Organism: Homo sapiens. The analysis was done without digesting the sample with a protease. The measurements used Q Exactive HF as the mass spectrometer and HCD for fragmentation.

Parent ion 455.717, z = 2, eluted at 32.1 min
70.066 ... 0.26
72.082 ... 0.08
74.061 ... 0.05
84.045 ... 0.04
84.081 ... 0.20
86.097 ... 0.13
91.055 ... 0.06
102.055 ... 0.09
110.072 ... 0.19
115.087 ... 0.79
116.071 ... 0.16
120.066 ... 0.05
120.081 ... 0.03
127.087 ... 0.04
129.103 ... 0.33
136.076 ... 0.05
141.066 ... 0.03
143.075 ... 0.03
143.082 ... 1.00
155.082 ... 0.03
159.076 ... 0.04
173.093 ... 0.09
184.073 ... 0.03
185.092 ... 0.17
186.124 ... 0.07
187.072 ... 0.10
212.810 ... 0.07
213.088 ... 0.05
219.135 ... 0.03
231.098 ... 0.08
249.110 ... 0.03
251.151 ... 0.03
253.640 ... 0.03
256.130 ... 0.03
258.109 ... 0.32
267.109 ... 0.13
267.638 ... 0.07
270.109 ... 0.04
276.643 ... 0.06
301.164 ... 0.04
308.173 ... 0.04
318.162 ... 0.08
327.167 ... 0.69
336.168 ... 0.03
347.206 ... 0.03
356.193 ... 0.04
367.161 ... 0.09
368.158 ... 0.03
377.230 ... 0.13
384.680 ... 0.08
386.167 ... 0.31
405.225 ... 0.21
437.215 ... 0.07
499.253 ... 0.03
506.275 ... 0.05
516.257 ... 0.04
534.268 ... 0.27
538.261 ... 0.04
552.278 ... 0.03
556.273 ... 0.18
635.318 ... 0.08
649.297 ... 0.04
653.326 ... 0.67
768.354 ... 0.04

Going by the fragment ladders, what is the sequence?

The precursor is at m/z 455.717, its charge is 2+, and its neutral mass is 909.419 Da.

We read the y series from the C-terminus, starting from water plus a proton (19.018):
y1 120.066: +101.048 = T
y2 249.110: +129.044 = E
y3 386.167: +137.057 = H
y4 499.253: +113.086 = L/I
y5 556.273: +57.020 = G
y6 653.326: +97.053 = P
y7 768.354: +115.028 = D
Mass difference, last y ion to MH+: 142.07 = tentatively A + A

b series from the N-terminal end, starting value H+ (1.007):
b2 143.082: +142.075 = tentatively A + A
b3 258.109: +115.027 = D

Result: [142.075 Da]DPGLHET, incomplete where a mass is shown. L stands for leucine or isoleucine, which have the same mass.

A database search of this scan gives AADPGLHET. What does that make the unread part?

Gap 142.075 -> AA (142.074)
Calculated mass 909.419 Da; observed 909.419 Da.

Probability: 0.99
Marked peaks: 70.066 is Imm-P, 74.061 is Imm-T, 84.045 is Imm-E-18, 86.097 is Imm-L/I, 102.055 is y(1)-18, 110.072 is Imm-H, 115.087 is a(2), 120.066 is y(1), 127.087 is internal PG-28, 143.082 is b(2), 155.082 is internal PG, 159.076 is internal AD-28, 185.092 is internal DP-28, 187.072 is internal AD, 213.088 is internal DP, 231.098 is y(2)-18, 249.110 is y(2), 251.151 is internal LH, 258.109 is b(3), 267.109 is internal HE, 270.109 is internal DPG, 308.173 is internal GLH, 318.162 is y(6)-18^2+, 327.167 is y(6)^2+, 368.158 is y(3)-18, 384.680 is y(7)^2+, 386.167 is y(3), 405.225 is internal PGLH, 437.215 is internal GLHE, 499.253 is y(4), 534.268 is internal PGLHE, 538.261 is y(5)-18, 556.273 is y(5), 635.318 is y(6)-18, 653.326 is y(6), 768.354 is y(7)